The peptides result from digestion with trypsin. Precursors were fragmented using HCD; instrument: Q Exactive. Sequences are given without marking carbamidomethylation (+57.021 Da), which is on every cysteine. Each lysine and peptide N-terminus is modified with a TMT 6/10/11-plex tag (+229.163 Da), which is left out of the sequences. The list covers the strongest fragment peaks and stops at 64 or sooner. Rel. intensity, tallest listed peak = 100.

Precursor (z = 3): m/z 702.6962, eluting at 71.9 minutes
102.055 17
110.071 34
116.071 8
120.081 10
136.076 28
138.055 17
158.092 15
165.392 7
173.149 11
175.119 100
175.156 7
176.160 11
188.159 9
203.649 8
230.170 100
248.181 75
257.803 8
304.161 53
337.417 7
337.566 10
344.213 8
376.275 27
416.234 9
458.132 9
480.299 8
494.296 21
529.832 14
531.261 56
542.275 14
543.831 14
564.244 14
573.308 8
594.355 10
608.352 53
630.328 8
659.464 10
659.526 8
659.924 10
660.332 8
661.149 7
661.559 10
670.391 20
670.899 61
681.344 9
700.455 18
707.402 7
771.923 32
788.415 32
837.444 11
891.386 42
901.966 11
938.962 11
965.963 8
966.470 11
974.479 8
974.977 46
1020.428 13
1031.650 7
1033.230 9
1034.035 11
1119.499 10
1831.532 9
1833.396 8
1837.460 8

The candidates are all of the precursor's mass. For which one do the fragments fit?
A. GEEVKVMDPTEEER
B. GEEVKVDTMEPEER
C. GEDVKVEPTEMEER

Best fit: C
Matches among the b and y ions: 6 for A, 8 for B and 17 for C.

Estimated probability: 99%
Interpreted peaks: 102.06 is Imm-E | 158.09 is y1-NH3 | 175.12 is y1 | 230.17 is whole tag | 304.16 is y2 | 416.23 is b2 | 494.30 is b5 2+ | 531.26 is b3 | 543.83 is b6 2+ | 564.24 is y4 | 608.35 is b7 2+ | 630.33 is b4 | 707.40 is b9 2+ | 771.92 is b10 2+ | 788.42 is y11 2+ | 837.44 is b11 2+ | 891.39 is y7 | 901.97 is b12 2+ | 1020.43 is y8 | 1119.50 is y9